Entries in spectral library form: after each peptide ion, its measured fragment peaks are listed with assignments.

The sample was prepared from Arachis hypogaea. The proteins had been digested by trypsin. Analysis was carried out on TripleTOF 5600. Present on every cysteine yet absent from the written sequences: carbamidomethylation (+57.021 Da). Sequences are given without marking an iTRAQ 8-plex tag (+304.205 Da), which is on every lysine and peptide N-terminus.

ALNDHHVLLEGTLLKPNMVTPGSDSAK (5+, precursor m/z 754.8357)
110.067 801
141.092 107
143.096 157
145.101 171
147.105 126
155.077 187
201.178 380
203.179 121
205.187 145
212.100 515
219.189 263
242.110 104
305.208 233
343.143 307 internal PNM
357.139 220 internal PGSD
376.247 262 b1
451.318 570 y1
461.300 151
522.356 279 y2
603.366 101 b3
609.390 283 y3
718.411 758 b4
827.462 142
827.472 147 a5
850.478 104 b13-H2O^2
855.461 130 b5
855.477 999
868.473 190 y6
947.511 153 y7-H2O
964.527 640 a6
965.557 119
992.525 884 b6
1063.606 176 a7
1091.595 680 b7
1204.681 459 b8
1317.758 210 b9
1446.819 237 b10
1503.843 121 b11
1586.875 354 b12-H2O
2263.354 152 b15
Estimated confidence: confident

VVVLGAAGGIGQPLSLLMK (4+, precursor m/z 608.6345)
143.113 140
145.102 208
147.105 124
171.109 135
183.143 279
186.083 177
201.178 328
203.182 139
211.143 137 internal PL
219.194 283
280.160 129
298.173 166
305.207 241
358.254 134
404.276 897 b1
404.295 452
427.237 132
451.311 608 y1
451.329 436
475.322 533
503.353 999 b2
504.342 170
582.366 992 y2
588.414 592
602.412 653 b3
602.432 710
695.444 192 y3
695.473 147
715.523 211
758.515 196
758.523 294
772.531 351 b5
772.542 528
843.559 172 b6
843.591 200
895.572 140 y5
913.522 128
1014.647 135
1028.653 234 b9
1105.725 170
Estimated confidence: confident